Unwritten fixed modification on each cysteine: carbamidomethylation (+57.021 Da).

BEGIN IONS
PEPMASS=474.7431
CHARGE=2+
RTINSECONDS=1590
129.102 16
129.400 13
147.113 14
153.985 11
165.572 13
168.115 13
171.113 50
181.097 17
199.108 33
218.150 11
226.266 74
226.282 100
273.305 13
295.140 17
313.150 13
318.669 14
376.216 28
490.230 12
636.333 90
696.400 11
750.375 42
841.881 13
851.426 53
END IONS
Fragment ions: 636.333 -> y6; 851.426 -> y8; 171.113 -> a2; 750.375 -> y7; 199.108 -> b2; 376.216 -> y4; 181.097 -> b2-H2O; 295.140 -> b3-H2O; 129.102 -> y1-H2O; 147.113 -> y1; 318.669 -> y6++; 313.150 -> b3; 490.230 -> int. PYSAA; 218.150 -> y2
ID: PTNPYSAAK
Posterior probability: 0.99
Also possible: none
PTMs: none | Chemical formula: C42H65N11O14 | Mass error: +0.4 ppm | Explained intensity: 61% | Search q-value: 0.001 | Protein's organism: Chlamydomonas reinhardtii | Precursor neutral mass: 947.472 Da

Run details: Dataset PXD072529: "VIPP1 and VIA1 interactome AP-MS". The study's record names Synechocystis sp. PCC 6803 and Chlamydomonas reinhardtii. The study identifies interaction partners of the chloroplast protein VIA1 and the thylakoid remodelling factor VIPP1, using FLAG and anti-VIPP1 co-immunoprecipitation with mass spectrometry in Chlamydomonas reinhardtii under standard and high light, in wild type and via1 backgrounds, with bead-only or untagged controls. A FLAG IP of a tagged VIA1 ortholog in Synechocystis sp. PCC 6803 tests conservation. Sample conditions: extract: co-immunoprecipitation eluate, in-gel trypsin digest. Protease for the digest: trypsin. Fragmentation type: HCD.